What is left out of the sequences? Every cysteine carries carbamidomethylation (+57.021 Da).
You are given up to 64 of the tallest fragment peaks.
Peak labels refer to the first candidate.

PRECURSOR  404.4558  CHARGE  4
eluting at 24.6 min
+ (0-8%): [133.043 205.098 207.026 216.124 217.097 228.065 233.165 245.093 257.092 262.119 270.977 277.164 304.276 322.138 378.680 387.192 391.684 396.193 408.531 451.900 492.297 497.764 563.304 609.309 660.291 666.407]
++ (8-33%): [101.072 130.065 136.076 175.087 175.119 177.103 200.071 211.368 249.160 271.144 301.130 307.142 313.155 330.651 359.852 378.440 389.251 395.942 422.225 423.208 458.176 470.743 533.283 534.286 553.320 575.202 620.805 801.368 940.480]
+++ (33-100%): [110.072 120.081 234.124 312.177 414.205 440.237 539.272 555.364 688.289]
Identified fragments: 175.119 is y1; 312.177 is y2; 440.237 is y3; 553.320 is y4; 277.164 is y4++; 666.407 is y5; 940.480 is y7; 470.743 is y7++; 539.272 is y8++; 359.852 is y8+++; 620.805 is y9++; 414.205 is y9+++; 451.900 is y10+++; 262.119 is b2; 422.225 is y3-H2O; 423.208 is y3-NH3; 245.093 is b2-NH3; 234.124 is a2; 301.130 is YH internal; 492.297 is LIQH internal; 575.202 is YHCN internal; 101.072 is Imm-Q; 110.072 is Imm-H; 120.081 is Imm-F; 133.043 is Imm-C(cam); 136.076 is Imm-Y
Proposed peptide: NFIYHCNLIQHR
Probability: 0.99
Molecular formula: C72H107N23O18S | Theoretical neutral mass: 1613.7885 Da | Explained intensity: 57% | Precursor neutral mass: 1613.794 Da

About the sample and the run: Sample origin: Homo sapiens. Recorded for this sample: strain: U2OS; material: cells; method: Q Exactive HF; fraction: F6. The protease used was trypsin. Which fragmentation method? HCD.